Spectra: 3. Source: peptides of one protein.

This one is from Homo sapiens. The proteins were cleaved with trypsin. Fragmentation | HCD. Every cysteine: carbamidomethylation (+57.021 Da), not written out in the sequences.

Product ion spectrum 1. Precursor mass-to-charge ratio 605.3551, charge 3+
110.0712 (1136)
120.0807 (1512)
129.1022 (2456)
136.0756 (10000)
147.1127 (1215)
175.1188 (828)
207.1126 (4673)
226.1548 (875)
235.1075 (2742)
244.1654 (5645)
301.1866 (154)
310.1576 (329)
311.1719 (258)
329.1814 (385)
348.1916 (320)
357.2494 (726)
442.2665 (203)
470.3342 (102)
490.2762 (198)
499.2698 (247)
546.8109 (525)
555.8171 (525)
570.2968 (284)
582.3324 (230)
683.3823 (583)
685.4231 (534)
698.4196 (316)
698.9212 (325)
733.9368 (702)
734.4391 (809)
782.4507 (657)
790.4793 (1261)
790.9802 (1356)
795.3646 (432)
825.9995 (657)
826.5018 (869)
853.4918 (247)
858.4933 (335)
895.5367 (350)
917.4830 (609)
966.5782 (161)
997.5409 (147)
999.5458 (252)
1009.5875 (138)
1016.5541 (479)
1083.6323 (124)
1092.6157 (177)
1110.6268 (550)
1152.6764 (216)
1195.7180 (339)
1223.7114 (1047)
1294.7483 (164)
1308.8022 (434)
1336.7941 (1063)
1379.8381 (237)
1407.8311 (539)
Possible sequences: {"YALAVRQDVINTLLPK": 0.99}
Assignments:
* 136.08 = Y immonium
* 244.17 = y2
* 207.11 = a2
* 235.11 = b2
* 129.10 = y1-H2O
* 790.98 = y14^2 iso1
* 790.48 = y14^2
* 147.11 = y1
* 226.15 = y2-H2O
* 826.50 = y15^2 iso1
* 734.44 = y13^2 iso1
* 357.25 = y3
* 733.94 = y13^2
* 826.00 = y15^2
* 917.48 = b8
* 685.42 = y6
* 1016.55 = b9
* 329.18 = INT internal
* 698.92 = y12^2 iso1
* 348.19 = b3
* 698.42 = y12^2
* 311.17 = INT-H2O internal
* 442.27 = INTL internal
* 470.33 = y4

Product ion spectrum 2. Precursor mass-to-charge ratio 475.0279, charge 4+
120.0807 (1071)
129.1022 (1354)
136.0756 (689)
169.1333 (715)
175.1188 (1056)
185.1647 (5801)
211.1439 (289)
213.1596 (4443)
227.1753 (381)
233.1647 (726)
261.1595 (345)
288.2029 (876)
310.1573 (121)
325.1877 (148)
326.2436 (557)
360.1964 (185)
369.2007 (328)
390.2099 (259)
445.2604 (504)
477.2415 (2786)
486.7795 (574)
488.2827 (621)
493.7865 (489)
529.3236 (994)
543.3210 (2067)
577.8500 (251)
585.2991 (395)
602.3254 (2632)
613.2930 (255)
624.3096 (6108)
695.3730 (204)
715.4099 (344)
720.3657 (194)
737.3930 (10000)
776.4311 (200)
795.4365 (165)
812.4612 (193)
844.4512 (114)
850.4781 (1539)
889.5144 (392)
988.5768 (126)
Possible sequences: {"KLENYKIPVPINAELR": 0.99}
Assignments:
* 602.33 = y5
* 543.32 = b9^2
* 175.12 = y1
* 288.20 = y2
* 136.08 = Y immonium
* 488.28 = y4
* 445.26 = b7^2
* 493.79 = b8^2
* 585.30 = y5-NH3
* 889.51 = b7
* 715.41 = y6
* 776.43 = b6
* 812.46 = y7
* 795.44 = y7-NH3
* 325.19 = PIN internal

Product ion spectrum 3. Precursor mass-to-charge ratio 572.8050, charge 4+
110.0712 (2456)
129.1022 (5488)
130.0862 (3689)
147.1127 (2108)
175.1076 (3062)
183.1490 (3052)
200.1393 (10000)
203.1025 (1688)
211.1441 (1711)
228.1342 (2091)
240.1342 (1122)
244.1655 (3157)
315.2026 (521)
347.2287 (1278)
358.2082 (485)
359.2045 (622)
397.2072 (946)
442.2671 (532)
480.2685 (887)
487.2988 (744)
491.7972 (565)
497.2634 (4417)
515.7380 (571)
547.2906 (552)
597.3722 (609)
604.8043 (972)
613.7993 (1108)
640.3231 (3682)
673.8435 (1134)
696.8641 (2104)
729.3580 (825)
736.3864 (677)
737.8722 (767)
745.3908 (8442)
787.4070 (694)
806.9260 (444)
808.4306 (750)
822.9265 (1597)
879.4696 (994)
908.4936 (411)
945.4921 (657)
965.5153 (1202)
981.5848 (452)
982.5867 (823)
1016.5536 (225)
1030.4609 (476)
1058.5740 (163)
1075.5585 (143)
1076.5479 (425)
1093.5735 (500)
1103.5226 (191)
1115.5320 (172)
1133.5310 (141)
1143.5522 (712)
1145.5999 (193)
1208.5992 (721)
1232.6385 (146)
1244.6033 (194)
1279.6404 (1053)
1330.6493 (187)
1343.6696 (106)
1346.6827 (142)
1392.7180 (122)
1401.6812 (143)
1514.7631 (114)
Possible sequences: {"TTAEKLAVQNSSLHDIQHAPK": 0.99}
Assignments:
* 129.10 = y1-H2O
* 130.09 = y1-NH3
* 244.17 = y2
* 175.11 = a2
* 110.07 = H immonium
* 147.11 = y1
* 203.10 = b2
* 822.93 = y15^2
* 673.84 = y12^2
* 879.47 = y16^2
* 729.36 = y13-NH3^2
* 737.87 = y13^2
* 808.43 = y7
* 787.41 = y14^2
* 945.49 = y8
* 442.27 = AEKL internal
* 315.20 = y3
* 1145.60 = y10
* 1058.57 = y9
* 1232.64 = y11
* 1346.68 = y12

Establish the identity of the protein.
TATA-binding protein-associated factor 172 (BTAF1, O14981).